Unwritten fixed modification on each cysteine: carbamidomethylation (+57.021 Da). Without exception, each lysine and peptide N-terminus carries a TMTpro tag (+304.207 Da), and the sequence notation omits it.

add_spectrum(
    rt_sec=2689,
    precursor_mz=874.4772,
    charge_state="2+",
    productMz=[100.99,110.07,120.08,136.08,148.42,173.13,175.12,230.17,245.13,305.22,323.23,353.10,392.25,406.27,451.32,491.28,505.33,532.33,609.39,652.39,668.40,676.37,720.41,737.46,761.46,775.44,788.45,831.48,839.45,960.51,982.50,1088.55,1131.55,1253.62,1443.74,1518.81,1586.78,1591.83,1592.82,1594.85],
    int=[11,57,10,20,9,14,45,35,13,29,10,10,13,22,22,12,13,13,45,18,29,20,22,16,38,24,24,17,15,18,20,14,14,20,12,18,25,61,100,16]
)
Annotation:
y1+ 175.12
intact tag 305.22
b3+ 668.40
y6+ 788.45
imm Y 136.08
b5+ 960.51
b6+ 1088.55
b1+ 392.25
y4+ 532.33
b2+ 505.33
b9-NH3+ 1443.74
Sequence: SLYYEQQLMLR (99%)
PTMs: only the fixed ones | Formula: C73[13C]7H127N17[15N]2O22S | Theoretical neutral mass: 1746.9299 Da | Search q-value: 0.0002 | From protein: Vacuolar protein sorting 13D (Vps13d, B1ART2) | Taxon: Mus musculus | Stretches of unproven order: Y4-E5, L8-L10

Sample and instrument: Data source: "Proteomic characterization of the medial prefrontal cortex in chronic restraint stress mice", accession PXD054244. The sample is from Mus musculus. Recorded for this sample: material: medial prefrontal cortex. The proteins underwent trypsin digestion. Acquisition instrument: Orbitrap Fusion Lumos.